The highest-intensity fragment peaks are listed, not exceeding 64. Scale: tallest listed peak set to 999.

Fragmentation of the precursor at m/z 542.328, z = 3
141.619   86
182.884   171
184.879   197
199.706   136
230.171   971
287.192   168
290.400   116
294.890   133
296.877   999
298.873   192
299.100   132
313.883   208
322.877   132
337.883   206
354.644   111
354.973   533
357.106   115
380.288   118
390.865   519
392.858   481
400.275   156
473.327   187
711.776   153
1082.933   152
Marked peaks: 473.327 is y2 +PK(+229.16), 287.192 is b1 +(+229.16)-G, 400.275 is b2 +L, 230.171 is tag ion
Possible sequences:
  (+229.16)-GLVEK(+229.16)S(+79.97)PK(+229.16) (good, 90%)
PTMs: a TMT 6/10/11-plex tag on the N-terminus, a TMT 6/10/11-plex tag on K5, phosphorylation on S6 and a TMT 6/10/11-plex tag on K8
Residues whose order the peaks leave open: V3-S6, P7-K8

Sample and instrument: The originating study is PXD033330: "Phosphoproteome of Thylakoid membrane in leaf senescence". The analysed material came from Arabidopsis thaliana. Conditions of this sample: material: leaf thylakoid membrane; extract: phosphopeptides (Fe3+-NTA IMAC enrichment); fraction: 03. Peptides were generated by digestion with trypsin. Data were collected on Q Exactive.